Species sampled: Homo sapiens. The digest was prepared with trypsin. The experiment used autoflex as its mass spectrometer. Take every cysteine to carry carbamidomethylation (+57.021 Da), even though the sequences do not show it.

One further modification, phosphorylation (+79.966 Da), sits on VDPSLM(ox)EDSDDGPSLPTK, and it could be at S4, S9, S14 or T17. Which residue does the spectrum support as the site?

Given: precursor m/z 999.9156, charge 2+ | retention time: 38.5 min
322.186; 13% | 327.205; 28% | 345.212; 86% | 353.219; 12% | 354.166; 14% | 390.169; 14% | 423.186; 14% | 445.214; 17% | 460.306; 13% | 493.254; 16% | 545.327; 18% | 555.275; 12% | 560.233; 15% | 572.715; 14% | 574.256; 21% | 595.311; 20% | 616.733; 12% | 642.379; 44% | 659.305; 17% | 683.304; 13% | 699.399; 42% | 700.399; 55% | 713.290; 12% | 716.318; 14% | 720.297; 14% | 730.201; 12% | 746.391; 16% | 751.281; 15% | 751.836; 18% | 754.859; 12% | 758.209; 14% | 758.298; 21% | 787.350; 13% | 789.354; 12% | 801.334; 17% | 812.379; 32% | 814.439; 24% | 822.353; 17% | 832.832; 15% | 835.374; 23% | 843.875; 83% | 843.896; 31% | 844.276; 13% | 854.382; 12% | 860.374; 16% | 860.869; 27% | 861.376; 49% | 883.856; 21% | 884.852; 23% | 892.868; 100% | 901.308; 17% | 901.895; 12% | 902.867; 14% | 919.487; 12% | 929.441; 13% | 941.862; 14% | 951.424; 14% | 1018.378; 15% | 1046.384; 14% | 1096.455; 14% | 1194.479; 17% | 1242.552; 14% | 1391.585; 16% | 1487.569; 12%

The site that agrees with b6 at 659.305, y10 at 1096.455 and y13 at 1487.569 is S9 and not S4. The assignment to S9 agrees with y6 at 642.379, y7 at 699.399 and y8 at 814.439, while the assignment to S14 does not. S9 accounts for y3 at 345.212, y6 at 642.379 and y7 at 699.399, which T17 cannot do. The modification resides on S9; written in full, VDPSLM(ox)EDS(ph)DDGPSLPTK.

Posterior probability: 99%
What each peak is:
  327.205 y3-H2O
  345.212 y3
  390.169 internal LM(ox)E
  445.214 internal PSLM(ox)
  545.327 y5
  574.256 internal PSLM(ox)E
  595.311 b6-CH4SO
  642.379 y6
  659.305 b6
  699.399 y7
  751.836 y14-H3PO4^2+
  814.439 y8
  843.875 y16-H3PO4^2+
  860.869 y16-CH4SO^2+
  861.376 y16-CH4SO^2+ iso1
  883.856 y16-H2O^2+
  892.868 y16^2+
  941.862 y17-NH3^2+
  1096.455 y10
  1242.552 y12-H3PO4
  1487.569 y13